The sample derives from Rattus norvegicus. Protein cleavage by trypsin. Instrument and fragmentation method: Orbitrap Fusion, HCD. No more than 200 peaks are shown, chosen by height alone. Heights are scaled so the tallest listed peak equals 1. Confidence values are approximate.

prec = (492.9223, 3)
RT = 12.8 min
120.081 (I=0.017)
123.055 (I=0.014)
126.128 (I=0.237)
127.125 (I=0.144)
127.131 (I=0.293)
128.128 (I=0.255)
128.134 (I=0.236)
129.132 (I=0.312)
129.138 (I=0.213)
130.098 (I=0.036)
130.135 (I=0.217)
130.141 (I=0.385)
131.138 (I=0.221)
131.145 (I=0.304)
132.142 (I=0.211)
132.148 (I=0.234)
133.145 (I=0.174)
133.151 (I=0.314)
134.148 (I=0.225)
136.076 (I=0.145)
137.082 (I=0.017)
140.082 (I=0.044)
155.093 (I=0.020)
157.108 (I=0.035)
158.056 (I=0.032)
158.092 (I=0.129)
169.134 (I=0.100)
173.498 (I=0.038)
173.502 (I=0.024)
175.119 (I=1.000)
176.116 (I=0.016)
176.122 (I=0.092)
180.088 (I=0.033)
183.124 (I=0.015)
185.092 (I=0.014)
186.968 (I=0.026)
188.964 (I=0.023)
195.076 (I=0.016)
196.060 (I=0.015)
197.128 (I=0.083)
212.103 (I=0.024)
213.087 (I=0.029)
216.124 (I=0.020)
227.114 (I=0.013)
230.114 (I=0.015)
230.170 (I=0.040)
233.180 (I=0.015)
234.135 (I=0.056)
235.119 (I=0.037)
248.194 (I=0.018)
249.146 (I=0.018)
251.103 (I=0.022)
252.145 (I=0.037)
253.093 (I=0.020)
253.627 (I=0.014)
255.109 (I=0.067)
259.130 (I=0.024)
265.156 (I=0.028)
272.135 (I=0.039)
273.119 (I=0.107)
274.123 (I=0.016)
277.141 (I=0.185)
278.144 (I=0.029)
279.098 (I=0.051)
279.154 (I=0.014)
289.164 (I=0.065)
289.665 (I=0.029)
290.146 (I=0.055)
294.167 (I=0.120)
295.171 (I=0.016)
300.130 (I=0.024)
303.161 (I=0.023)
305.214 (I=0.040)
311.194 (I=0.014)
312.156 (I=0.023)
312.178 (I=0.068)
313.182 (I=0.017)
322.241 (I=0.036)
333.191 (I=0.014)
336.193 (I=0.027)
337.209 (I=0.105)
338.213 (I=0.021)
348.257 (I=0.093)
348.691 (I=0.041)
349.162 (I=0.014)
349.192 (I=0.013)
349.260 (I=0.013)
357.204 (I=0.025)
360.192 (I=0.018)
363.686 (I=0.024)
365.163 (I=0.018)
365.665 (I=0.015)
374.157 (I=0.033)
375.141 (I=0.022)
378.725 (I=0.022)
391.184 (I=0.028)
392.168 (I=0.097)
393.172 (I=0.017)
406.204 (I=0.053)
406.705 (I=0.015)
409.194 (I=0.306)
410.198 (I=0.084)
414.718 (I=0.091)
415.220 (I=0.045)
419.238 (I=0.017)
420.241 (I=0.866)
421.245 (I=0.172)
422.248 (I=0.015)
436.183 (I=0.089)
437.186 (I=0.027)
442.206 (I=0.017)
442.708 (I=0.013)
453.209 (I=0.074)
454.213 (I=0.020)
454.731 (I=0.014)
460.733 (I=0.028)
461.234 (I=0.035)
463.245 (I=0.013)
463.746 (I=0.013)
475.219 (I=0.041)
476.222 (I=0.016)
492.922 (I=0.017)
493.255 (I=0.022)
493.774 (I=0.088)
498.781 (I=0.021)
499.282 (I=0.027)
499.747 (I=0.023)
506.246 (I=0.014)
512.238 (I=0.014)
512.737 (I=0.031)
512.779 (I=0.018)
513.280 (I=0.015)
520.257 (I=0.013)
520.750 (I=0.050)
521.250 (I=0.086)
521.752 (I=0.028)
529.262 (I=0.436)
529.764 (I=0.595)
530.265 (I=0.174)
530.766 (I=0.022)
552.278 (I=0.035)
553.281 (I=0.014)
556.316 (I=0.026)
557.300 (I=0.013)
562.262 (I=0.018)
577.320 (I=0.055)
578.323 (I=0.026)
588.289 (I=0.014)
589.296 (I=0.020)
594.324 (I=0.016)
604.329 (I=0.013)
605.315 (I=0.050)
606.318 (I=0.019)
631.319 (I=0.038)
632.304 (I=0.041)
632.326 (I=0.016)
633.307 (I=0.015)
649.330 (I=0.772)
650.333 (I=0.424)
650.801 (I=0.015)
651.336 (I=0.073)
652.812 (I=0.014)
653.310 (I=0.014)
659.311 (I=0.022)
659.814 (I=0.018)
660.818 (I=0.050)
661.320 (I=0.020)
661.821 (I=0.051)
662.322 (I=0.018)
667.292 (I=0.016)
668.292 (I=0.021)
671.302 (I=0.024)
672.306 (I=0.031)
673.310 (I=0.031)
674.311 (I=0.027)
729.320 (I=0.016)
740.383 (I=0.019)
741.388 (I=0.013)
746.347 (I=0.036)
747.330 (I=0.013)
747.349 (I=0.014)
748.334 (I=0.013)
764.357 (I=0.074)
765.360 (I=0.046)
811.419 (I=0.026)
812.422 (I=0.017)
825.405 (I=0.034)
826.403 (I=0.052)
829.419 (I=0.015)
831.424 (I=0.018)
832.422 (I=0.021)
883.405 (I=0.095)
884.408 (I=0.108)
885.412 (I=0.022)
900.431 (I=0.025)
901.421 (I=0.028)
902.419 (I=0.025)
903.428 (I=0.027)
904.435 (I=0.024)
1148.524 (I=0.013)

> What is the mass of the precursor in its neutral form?
That works out to 1475.745 Da: (m/z − 1.00728) × 3.

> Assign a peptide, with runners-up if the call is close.
[TMTpro]-DHRDPVYDR (prob. 0.99)

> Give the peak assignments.
175.119 [y1+], 420.241 [b1+], 649.330 [y5+], 529.262 [y8++], 650.333 [y5+ isotope], 130.141 [reporter], 133.151 [reporter], 129.132 [reporter], 409.194 [internal HRD], 131.145 [reporter], 127.131 [reporter], 128.128 [reporter], 126.128 [reporter], 128.134 [reporter], 132.148 [reporter], 134.148 [reporter], 131.138 [reporter], 130.135 [reporter], 129.138 [reporter], 132.142 [reporter], 133.145 [reporter], 421.245 [b1+ isotope], 136.076 [Imm-Y], 127.125 [reporter], 158.092 [y1-NH3+], 294.167 [internal HR], 273.119 [y2-NH3+], 169.134 [internal PV-CO], 176.122 [y1+ isotope], 414.718 [b4++], 436.183 [y3-NH3+], 410.198 [internal HRD isotope], 197.128 [internal PV], 453.209 [y3+], 764.357 [y6+], 651.336 [y5+ 2nd isotope], 290.146 [y2+], 406.204 [b4-NH3++], 279.098 [internal YD], 520.750 [y8-NH3++], 765.360 [y6+ isotope], 415.220 [b4++ isotope], 632.304 [y5-NH3+], 475.219 [internal DPVY], 348.691 [b3-NH3++], 305.214 [tag ion], 272.135 [y2-H2O+], 631.319 [y5-H2O+], 746.347 [y6-H2O+], 157.108 [y1-H2O+], 552.278 [y4+], 213.087 [internal DP], 460.733 [y7++], 437.186 [y3-NH3+ isotope], 903.428 [y7-NH3+], 357.204 [b3++], 904.435 [y7-NH3+ isotope], 312.156 [internal DPV], 493.255 [parent+++ isotope], 251.103 [internal YD-CO], 454.213 [y3+ isotope], 360.192 [internal PVY], 512.779 [b6++], 492.922 [parent+++], 476.222 [internal DPVY isotope], 274.123 [y2-NH3+ isotope], 295.171 [internal HR isotope], 632.326 [y5-H2O+ isotope], 406.705 [b4-NH3++ isotope], 633.307 [y5-NH3+ isotope], 422.248 [b1+ 2nd isotope], 513.280 [b6++ isotope], 553.281 [y4+ isotope], 185.092 [internal DP-CO], 506.246 [internal HRDP], 454.731 [b5-NH3++], 279.154 [b2++], 747.349 [y6-H2O+ isotope], 557.300 [b2+], 463.746 [b5++ isotope], 463.245 [b5++], 747.330 [y6-NH3+], 520.257 [y8-H2O++], 349.192 [b3-NH3++ isotope]

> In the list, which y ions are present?
y1, y2, y3, y4, y5, y6, y7 and y8.